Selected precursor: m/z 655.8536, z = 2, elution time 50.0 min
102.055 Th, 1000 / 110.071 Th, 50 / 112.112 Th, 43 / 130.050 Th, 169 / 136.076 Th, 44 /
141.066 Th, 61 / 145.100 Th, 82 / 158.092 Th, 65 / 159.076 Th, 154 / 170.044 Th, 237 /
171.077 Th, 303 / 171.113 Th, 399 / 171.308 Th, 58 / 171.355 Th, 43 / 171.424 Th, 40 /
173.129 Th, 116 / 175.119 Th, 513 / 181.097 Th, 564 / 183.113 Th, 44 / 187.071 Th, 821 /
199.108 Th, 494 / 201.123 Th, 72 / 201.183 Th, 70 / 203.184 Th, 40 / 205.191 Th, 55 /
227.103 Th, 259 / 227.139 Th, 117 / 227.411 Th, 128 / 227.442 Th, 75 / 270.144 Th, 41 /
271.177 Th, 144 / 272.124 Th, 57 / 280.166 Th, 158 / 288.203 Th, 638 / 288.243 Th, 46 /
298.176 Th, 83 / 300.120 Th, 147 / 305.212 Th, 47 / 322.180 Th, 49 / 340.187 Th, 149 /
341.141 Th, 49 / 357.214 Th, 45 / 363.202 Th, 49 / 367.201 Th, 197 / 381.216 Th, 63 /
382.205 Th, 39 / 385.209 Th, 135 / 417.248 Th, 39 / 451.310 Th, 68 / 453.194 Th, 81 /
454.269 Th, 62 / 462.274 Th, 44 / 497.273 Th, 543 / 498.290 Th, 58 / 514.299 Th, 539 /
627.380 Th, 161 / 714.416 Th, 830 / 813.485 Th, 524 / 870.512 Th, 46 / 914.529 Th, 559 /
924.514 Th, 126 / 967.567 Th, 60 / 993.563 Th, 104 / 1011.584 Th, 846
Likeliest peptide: (ac)-AGEPTVSLPELR [90%]
Mods: acetylation on the N-terminus; Elemental formula: C57H95N15O20; Calculated mass: 1309.6878 Da; Neutral mass: 1309.693 Da
Fragment annotation: 102.055 = immonium E, 158.092 = y1-NH3, 159.076 = int GE-CO, 171.077 = b2, 171.113 = int PT-CO, 173.129 = int TV-CO, 175.119 = y1, 181.097 = int PT-H2O, 183.113 = int TV-H2O, 187.071 = int GE, 199.108 = int PT, 201.123 = int TV, 227.103 = int EP, 271.177 = y2-NH3, 272.124 = a3, 280.166 = int PTV-H2O, 288.203 = y2, 298.176 = int PTV, 300.120 = b3, 340.187 = int LPE, 385.209 = int PTVS, 417.248 = y3, 497.273 = y4-NH3, 498.290 = int PTVSL, 514.299 = y4, 627.380 = y5, 714.416 = y6, 813.485 = y7, 914.529 = y8, 1011.584 = y9

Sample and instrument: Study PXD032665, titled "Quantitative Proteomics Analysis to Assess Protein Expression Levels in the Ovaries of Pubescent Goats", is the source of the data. The sample was sourced from Capra hircus. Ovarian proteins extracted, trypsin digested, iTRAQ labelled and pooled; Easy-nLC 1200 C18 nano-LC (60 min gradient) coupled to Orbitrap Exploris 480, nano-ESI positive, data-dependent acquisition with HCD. Sample conditions: strain: Anhui white goat; material: ovary; itraq mix: prepubertal and pubertal ovaries. The protease here was trypsin.